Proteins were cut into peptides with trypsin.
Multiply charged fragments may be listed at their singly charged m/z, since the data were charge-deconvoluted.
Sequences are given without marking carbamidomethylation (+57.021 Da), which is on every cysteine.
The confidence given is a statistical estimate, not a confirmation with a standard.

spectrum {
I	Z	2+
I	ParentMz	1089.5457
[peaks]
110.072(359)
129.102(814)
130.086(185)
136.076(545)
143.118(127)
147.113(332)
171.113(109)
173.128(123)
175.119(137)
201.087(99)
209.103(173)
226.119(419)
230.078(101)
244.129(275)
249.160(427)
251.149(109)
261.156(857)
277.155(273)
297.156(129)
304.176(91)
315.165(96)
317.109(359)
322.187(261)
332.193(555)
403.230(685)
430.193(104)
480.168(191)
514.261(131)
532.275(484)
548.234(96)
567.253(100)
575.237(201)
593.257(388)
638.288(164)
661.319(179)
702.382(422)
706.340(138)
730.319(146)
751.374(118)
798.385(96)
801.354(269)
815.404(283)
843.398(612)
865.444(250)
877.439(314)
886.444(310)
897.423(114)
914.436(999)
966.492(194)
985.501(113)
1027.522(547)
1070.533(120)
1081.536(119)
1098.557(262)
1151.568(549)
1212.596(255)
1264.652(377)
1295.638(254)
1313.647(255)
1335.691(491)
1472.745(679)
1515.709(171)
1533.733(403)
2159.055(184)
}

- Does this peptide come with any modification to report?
  Nope.

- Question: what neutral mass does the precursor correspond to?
  The m/z less the proton mass (1.00728), all multiplied by 2, is 2177.077 Da.

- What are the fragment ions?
  147.11: y1
261.16: y2
332.19: y3
403.23: y4
532.28: y5
702.38: y7
865.44: y8
966.49: y9
1151.57: y11
1264.65: y12
1335.69: y13
1472.75: y14
277.16: b2
593.26: b5
706.34: b6
843.40: b7
914.44: b8
1027.52: b9
1098.56: b10
1212.60: b11
1313.65: b12
1533.73: b14
129.10: y1-H2O
130.09: y1-NH3
244.13: y2-NH3
315.17: y3-NH3
514.26: y5-H2O
1081.54: b10-NH3
1295.64: b12-H2O
815.40: b15-NH3++
249.16: a2
886.44: a8
143.12: internal GI-CO
171.11: internal GI
201.09: internal EA
209.10: internal HA
230.08: internal ND
251.15: internal IH
317.11: internal SND
322.19: internal IHA
430.19: internal SNDI
110.07: imm. H
136.08: imm. Y

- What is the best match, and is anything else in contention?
    LYSNDIHAIANTYGIEAANK, 0.99